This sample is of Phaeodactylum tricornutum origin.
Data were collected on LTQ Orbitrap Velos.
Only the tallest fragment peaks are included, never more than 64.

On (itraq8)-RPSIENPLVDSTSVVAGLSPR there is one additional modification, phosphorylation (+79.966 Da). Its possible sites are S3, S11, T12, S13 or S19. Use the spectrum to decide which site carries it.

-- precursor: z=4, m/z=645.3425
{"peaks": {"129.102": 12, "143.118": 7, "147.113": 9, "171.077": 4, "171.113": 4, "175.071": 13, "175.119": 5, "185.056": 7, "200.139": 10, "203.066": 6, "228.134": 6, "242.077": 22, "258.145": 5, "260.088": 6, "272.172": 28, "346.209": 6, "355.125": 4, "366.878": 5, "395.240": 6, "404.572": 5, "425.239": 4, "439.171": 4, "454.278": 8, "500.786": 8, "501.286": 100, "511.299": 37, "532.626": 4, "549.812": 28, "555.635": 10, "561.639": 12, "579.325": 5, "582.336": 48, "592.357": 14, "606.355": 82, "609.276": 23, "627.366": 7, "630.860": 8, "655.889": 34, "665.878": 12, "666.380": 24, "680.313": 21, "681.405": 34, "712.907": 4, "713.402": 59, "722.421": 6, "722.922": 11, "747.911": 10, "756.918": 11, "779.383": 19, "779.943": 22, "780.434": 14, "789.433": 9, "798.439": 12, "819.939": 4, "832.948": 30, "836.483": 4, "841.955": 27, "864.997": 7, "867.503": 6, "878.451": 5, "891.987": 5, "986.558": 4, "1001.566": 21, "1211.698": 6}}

The modification resides on S19; written in full, (itraq8)-RPSIENPLVDSTSVVAGLS(ph)PR. It is S19, and not S13, that fits y5 at 609.276, y6 at 680.313 and y7 at 779.383. Ion(s) y5 at 609.276, y6 at 680.313 and y7 at 779.383: match for S19, no match for T12. Modification at S19 explains y5 at 609.276, y6 at 680.313 and y7 at 779.383; modification at S11 does not.

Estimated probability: 99%
Fragment matches:
175.119	y1
272.172	y2
439.171	y3
609.276	y5
680.313	y6
779.383	y7
878.451	y8
1001.566	b6
501.286	b6++
549.812	b7++
1211.698	b8
606.355	b8++
655.889	b9++
713.402	b10++
756.918	b11++
454.278	y4-H3PO4
511.299	y5-H3PO4
582.336	y6-H3PO4
681.405	y7-H3PO4
867.503	y9-H3PO4
747.911	b11-H2O++
798.439	b12-H2O++
841.955	b13-H2O++
891.987	b14-NH3++
143.118	int VA-CO
171.113	int VA
175.071	int DS-CO
185.056	int DS-H2O
203.066	int DS
228.134	int VAG
425.239	int PLVD